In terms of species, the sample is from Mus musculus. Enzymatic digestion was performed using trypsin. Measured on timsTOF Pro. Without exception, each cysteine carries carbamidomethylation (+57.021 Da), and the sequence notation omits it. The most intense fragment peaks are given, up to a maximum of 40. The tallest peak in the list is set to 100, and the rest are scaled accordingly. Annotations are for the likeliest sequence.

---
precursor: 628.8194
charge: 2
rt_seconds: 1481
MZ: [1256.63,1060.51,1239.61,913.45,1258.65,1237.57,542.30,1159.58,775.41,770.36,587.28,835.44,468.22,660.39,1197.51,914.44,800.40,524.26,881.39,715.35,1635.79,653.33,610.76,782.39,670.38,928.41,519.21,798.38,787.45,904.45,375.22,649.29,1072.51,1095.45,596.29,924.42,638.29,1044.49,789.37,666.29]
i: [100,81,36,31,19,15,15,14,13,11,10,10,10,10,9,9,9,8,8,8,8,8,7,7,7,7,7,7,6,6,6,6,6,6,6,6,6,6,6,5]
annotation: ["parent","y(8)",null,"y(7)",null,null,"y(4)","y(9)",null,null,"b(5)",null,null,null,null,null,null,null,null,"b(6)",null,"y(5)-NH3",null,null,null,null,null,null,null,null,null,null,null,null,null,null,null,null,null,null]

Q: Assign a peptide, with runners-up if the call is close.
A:
1. PVFNEQFTFK, 0.99

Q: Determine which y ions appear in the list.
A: y4, y7, y8 and y9.